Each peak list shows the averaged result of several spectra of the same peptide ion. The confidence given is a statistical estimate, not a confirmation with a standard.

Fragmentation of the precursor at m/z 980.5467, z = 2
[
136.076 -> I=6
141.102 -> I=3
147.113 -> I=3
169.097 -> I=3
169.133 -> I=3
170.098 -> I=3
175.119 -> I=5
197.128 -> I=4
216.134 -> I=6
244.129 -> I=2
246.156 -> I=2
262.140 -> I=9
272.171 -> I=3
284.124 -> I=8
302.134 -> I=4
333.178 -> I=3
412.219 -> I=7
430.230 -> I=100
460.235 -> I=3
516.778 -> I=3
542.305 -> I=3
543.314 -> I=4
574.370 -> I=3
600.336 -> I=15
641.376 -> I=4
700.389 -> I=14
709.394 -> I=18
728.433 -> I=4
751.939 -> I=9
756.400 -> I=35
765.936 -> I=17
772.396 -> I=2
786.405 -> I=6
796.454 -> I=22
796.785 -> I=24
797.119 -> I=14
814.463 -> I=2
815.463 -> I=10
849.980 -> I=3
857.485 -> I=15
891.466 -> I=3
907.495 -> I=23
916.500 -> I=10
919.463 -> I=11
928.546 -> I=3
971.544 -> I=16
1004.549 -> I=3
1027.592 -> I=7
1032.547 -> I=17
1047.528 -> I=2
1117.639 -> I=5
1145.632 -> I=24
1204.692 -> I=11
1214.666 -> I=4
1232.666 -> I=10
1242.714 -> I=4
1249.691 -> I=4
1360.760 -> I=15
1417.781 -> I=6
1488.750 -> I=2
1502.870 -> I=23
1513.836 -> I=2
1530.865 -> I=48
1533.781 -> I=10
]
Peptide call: RAQSVVDYLISKGIPADK
Conf.: 0.99
Chemical formula: C87H146N24O27
Calculated monoisotopic mass: 1959.0789 Da
Protein's organism: Escherichia coli
Fragment annotation: y_1 at 147.11; y_2 at 262.14; y_3 at 333.18; y_4 at 430.23; y_5 at 543.31; y_6 at 600.34; y_7 at 728.43; y_8 at 815.46; y_9 at 928.55; y_11 at 1204.69; b_5 at 542.31; b_6 at 641.38; b_7 at 756.40; b_8 at 919.46; b_9 at 1032.55; b_9^2+ at 516.78; b_10 at 1145.63; b_11 at 1232.67; b_12 at 1360.76; b_13 at 1417.78; b_13^2+ at 709.39; b_14 at 1530.87; b_14^2+ at 765.94; b_15^2+ at 814.46; b_16^2+ at 849.98; b_17^2+ at 907.50; y_2-18 at 244.13; y_4-18 at 412.22; b_13-18^2+ at 700.39; b_14-17 at 1513.84; a_8 at 891.47; a_9 at 1004.55; a_10 at 1117.64; a_14 at 1502.87; precursor-18^2+ at 971.54; internal PA-28 at 141.10; internal PA at 169.10; internal SK at 216.13; internal PAD at 284.12; immonium Y at 136.08

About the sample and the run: In terms of species, the sample is from Escherichia coli. The data were collected using HCD fragmentation.